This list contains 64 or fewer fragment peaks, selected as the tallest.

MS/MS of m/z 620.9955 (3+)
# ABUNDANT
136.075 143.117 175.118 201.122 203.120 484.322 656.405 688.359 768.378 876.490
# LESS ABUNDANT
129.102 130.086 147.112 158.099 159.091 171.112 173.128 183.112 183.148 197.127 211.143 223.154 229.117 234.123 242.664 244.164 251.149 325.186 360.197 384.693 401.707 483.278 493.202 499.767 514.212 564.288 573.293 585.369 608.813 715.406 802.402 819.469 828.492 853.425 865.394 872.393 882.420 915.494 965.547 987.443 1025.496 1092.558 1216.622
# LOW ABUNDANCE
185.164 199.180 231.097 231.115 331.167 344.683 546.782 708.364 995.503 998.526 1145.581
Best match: LSASPTAEDLGYATPIVR (0.90)
Mods: none | Theoretical neutral mass: 1859.9629 Da | Mass error: +1.0 ppm | Share of listed intensity explained: 37% | Bond coverage: 8 of 17 | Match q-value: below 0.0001 | Neutral mass: 1859.965 Da | Order not shown by the fragments: L1-S2, A3-D9, P15-V17
Annotation: [(136.075, "imm Y"), (173.128, "a2"), (175.118, "y1"), (183.112, "b2-H2O"), (201.122, "b2"), (242.664, "y4++"), (244.164, "a3"), (484.322, "y4"), (514.212, "int PTAED"), (585.369, "y5"), (608.813, "y11-NH3++"), (656.405, "y6"), (819.469, "y7"), (872.393, "b9"), (876.490, "y8"), (1216.622, "y11-NH3")]

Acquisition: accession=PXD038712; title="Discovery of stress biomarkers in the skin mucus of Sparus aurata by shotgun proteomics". The analysed material came from Sparus aurata. Sample details: material: skin mucus; treatment: hypoxia. Proteins were cut into peptides with trypsin. The spectra were recorded on Q Exactive.